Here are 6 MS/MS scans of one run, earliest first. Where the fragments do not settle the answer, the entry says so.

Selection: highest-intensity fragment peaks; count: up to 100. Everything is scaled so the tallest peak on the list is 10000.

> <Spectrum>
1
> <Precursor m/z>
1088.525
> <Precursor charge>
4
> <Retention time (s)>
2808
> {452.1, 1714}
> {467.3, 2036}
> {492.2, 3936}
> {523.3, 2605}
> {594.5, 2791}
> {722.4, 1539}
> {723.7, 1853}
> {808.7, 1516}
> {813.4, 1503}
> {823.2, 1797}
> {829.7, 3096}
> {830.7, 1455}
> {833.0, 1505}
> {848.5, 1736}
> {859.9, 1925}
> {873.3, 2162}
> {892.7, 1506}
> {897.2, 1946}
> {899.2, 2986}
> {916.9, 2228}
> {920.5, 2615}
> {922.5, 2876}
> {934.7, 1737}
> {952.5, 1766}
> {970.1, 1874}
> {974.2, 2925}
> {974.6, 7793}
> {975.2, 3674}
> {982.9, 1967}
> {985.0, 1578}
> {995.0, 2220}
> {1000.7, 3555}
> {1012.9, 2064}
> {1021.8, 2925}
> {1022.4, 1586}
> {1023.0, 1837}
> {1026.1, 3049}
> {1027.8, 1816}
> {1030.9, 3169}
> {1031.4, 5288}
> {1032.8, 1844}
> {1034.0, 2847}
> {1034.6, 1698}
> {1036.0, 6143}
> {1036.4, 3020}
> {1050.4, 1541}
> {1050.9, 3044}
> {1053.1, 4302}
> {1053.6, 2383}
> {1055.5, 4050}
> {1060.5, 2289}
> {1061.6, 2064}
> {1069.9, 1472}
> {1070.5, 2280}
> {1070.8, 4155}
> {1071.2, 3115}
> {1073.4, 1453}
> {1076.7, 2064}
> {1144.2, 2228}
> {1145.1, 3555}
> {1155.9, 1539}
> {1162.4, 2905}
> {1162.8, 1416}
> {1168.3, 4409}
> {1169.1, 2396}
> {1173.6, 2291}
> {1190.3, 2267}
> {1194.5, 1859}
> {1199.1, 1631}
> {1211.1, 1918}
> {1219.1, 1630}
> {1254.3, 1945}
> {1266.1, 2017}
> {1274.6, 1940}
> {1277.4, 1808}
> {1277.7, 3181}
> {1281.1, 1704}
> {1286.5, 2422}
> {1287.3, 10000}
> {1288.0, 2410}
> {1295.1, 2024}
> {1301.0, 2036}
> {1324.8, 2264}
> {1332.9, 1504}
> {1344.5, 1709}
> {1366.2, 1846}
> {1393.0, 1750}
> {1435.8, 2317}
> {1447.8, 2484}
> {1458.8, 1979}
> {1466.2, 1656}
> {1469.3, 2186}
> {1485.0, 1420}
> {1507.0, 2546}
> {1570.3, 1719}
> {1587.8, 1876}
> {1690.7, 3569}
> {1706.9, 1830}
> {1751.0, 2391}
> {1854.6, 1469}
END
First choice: TM(+15.99)SGVPTNTYYNLQ(+0.98)AQQQLQLQHQQQQQQAQQAAGGYR (0.10); or TM(+15.99)SGVPTNTYYNLQAQ(+0.98)QQLQLQHQQQQQQAQQAAGGYR (0.10); or TM(+15.99)SGVPTNTYYNLQAQQ(+0.98)QLQLQHQQQQQQAQQAAGGYR (0.10); or TM(+15.99)SGVPTNTYYN(+0.98)LQAQQQLQLQHQQQQQQAQQAAGGYR (0.05)
Explained peaks under the best match:
  452.1 y4
  523.3 y5
  722.4 y7
  1034.6 y18++
  1219.1 y21++
  922.5 y24+++
  1287.3 y33+++
  492.2 b5
  1458.8 b13
  1199.1 b21++
  1031.4 y10-H2O
  1050.4 b10-H2O
  1254.3 b22-H2O++
  1587.8 b14 or b27++

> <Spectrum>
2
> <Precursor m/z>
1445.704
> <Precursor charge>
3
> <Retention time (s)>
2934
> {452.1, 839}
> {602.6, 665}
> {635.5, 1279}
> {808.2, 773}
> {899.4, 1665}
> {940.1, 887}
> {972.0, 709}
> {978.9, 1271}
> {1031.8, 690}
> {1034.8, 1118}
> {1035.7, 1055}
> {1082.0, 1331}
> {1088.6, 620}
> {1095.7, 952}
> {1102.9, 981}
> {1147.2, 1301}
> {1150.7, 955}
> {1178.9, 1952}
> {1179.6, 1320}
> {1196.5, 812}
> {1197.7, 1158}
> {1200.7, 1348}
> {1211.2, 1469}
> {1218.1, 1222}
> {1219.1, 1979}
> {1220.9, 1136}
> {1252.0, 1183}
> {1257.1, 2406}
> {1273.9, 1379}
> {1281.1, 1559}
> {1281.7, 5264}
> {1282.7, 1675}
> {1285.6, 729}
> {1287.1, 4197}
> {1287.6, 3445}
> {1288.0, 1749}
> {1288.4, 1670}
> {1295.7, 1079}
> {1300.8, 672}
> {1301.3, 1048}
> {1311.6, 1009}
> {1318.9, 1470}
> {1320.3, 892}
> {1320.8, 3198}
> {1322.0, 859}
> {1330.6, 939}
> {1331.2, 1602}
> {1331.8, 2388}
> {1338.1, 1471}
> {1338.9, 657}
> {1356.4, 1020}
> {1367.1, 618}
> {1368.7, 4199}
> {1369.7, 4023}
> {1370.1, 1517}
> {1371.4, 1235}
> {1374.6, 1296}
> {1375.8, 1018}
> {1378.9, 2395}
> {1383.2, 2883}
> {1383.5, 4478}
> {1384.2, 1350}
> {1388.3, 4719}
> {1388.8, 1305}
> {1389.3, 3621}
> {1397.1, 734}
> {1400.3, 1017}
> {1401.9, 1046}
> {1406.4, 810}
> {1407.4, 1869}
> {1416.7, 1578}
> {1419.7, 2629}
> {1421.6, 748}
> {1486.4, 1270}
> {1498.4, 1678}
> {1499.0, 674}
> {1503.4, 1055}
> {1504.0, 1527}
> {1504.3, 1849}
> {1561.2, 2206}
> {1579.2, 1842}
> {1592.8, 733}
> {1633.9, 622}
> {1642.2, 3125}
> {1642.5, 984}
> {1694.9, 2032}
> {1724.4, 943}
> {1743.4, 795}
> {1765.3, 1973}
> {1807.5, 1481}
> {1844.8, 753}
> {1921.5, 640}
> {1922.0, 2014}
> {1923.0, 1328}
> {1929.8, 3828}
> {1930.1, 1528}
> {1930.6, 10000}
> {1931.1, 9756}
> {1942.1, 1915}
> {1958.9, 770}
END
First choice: no reliable match

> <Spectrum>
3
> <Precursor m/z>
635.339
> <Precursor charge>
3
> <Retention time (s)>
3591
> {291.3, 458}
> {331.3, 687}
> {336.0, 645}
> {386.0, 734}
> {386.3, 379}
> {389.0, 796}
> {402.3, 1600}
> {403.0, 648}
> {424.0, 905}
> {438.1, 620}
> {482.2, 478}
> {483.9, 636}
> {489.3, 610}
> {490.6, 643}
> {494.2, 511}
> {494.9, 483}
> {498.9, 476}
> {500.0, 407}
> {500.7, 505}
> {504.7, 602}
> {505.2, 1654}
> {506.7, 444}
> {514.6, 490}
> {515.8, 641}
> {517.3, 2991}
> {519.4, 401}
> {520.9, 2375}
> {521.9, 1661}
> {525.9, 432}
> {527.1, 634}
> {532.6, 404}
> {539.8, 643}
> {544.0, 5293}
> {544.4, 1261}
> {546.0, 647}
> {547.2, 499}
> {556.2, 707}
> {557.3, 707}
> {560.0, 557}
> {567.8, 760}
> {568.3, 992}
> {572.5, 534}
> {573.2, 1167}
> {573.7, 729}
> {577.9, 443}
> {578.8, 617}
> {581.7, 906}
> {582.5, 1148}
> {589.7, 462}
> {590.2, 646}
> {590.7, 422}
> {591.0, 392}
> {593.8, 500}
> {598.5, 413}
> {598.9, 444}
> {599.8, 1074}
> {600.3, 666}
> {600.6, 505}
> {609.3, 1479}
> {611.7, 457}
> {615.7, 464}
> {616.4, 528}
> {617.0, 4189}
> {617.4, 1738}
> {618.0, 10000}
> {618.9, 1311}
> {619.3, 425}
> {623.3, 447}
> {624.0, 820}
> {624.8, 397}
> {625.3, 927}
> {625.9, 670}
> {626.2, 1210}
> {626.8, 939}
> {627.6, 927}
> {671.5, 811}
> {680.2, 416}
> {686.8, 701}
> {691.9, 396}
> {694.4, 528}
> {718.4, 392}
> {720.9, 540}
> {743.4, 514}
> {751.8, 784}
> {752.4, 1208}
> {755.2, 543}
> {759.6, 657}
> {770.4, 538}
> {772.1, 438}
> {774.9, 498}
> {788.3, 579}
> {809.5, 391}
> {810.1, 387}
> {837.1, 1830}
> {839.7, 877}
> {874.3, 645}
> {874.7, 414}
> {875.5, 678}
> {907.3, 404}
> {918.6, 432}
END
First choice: SKAPC(+71.04)IVFIDEIDAVGR (0.70)
Explained peaks:
  331.3 y3
  402.3 y4
  517.3 y5
  617.0 y11++
  671.5 b6
  770.4 b7
  573.2 b10++
  837.1 b15++

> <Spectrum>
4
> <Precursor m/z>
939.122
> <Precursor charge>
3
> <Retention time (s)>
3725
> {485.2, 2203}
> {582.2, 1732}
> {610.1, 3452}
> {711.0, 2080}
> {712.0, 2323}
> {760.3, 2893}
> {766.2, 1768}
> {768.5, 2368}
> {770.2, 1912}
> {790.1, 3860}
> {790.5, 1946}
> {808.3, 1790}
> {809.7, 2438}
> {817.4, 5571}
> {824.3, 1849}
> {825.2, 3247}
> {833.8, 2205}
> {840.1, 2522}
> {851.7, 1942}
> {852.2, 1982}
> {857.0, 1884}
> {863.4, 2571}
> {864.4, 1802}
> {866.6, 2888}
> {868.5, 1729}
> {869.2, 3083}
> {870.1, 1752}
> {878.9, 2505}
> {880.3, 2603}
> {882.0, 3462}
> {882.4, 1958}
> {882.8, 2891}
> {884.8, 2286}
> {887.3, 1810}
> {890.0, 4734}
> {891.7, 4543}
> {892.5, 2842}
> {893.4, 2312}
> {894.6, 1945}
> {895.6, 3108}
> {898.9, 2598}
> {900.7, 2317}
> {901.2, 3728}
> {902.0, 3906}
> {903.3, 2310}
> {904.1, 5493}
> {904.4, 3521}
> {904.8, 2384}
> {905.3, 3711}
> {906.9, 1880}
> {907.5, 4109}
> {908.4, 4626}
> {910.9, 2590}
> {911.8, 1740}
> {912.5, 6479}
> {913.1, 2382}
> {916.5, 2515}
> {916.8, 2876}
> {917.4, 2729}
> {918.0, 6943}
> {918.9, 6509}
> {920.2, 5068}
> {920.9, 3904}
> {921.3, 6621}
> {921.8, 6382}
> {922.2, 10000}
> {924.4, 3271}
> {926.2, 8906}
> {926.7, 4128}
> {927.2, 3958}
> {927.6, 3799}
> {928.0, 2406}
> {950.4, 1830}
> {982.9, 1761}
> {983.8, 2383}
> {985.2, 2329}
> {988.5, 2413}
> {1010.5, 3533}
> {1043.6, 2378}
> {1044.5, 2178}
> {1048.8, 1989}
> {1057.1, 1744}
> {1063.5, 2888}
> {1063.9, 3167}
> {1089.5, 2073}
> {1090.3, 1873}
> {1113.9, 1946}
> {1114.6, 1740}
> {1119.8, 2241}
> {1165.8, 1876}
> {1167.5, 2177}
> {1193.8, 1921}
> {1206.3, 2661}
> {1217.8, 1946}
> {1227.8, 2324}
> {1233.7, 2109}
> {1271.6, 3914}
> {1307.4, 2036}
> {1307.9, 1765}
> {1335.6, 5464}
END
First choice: SGPYGQIFRPDNFVFGQSGAGNNWAK via the M+1 peak (0.85)
Monoisotopic mass: 2813.3310 Da
Explained peaks:
  760.3 y7
  817.4 y8
  904.4 y9
  1089.5 y11
  904.8 y17++
  982.9 y18++
  790.1 b14++
  863.4 b15++
  891.7 b16++
  1063.9 b20++
  1206.3 b23++
  1335.6 y13 or y24++

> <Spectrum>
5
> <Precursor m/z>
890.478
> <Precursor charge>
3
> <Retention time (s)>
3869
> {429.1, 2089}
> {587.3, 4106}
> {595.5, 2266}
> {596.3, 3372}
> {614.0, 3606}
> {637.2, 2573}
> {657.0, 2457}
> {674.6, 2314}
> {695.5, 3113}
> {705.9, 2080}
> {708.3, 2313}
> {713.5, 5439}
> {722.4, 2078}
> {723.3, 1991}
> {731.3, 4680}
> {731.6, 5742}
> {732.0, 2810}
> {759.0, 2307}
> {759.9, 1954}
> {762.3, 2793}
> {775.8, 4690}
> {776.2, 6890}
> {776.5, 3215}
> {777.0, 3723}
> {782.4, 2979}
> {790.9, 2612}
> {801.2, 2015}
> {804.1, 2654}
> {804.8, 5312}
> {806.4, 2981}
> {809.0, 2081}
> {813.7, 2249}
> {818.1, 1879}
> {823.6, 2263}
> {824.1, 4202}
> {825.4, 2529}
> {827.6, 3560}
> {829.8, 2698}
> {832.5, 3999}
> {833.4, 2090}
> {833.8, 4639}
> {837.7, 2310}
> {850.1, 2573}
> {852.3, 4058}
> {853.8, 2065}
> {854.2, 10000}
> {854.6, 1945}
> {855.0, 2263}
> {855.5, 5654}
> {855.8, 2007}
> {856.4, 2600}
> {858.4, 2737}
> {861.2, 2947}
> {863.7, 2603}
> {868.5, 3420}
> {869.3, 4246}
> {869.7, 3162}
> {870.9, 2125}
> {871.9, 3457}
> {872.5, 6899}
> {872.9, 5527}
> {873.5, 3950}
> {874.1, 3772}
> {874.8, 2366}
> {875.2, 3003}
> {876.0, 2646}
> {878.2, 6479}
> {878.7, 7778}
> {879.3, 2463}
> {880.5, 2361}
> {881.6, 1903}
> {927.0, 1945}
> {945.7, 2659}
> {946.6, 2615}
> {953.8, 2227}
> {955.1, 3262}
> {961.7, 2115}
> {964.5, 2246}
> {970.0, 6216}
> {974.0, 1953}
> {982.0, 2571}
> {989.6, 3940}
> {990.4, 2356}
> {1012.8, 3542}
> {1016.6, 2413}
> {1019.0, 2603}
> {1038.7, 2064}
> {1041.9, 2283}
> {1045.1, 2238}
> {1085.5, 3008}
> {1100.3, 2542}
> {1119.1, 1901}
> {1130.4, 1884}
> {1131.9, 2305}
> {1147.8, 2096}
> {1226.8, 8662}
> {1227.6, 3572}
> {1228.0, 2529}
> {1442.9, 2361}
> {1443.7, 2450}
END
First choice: GFEKPSPIQ(+0.98)EESIPIALTGSDILAR (0.75)
Explained peaks:
  587.3 y5
  674.6 y6
  731.6 y7
  832.5 y8
  945.7 y9
  1016.6 y10
  1226.8 y12
  614.0 y12++
  1012.8 y19++
  871.9 y24+++
  1443.7 b13
  722.4 b13++
  827.6 b15++
  970.0 b18++
  833.4 y8 isotope

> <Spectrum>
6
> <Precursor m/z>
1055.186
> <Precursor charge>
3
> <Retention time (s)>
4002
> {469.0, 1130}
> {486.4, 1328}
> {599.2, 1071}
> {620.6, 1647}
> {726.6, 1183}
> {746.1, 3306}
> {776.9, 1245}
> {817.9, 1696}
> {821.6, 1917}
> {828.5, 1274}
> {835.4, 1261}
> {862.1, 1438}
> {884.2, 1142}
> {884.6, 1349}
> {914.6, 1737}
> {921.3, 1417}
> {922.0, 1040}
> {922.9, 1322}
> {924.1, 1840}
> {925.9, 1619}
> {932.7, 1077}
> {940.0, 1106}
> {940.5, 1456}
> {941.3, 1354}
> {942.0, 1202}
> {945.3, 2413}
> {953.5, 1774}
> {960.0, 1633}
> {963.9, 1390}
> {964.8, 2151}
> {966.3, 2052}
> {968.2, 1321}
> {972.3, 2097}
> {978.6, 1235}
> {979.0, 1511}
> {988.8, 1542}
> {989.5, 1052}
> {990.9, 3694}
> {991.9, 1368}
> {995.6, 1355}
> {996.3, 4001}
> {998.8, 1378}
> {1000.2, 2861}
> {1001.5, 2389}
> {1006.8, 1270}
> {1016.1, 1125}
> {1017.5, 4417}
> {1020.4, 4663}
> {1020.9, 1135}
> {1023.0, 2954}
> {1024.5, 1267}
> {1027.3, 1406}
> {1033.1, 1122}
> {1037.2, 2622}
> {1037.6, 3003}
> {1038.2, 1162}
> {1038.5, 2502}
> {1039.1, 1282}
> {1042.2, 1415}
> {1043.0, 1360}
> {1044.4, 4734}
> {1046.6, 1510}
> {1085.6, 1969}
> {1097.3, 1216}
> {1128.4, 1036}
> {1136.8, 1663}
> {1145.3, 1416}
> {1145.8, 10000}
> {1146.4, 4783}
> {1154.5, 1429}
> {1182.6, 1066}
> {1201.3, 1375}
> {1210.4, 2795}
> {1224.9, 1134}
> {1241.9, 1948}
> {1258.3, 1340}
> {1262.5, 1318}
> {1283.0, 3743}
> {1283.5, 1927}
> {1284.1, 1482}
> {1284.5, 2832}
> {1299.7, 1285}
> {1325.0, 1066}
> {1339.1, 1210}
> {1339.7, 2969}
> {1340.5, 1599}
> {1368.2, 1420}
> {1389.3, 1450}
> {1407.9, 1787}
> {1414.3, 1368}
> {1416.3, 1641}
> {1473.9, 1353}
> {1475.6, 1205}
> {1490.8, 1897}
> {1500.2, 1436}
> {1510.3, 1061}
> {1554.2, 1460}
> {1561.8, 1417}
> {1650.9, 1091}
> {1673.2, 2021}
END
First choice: C(+57.02)PEVLFQPSLIGMEAPGIHETTYNSIMK via the M+1 peak (0.60)
Explained peaks:
  940.0 y17++
  996.3 y18++
  1283.0 y23++
  1339.1 y24++
  599.2 b5
  746.1 b6
  1284.5 b11
  1039.1 b19++

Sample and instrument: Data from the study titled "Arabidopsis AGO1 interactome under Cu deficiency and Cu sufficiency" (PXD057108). Sample: Arabidopsis thaliana. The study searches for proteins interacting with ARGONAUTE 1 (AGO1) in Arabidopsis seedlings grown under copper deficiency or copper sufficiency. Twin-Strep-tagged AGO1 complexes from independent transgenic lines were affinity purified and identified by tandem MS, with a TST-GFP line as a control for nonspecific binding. Experimental condition: strain: Col-0; material: seedlings; time: 12 days growth; extract: Strep-Tactin affinity purification of TST-AGO1 complexes. Enzyme: trypsin. Recorded with CID fragmentation (instrument: Orbitrap Fusion). The fragment scans are low resolution (about ±0.5 m/z).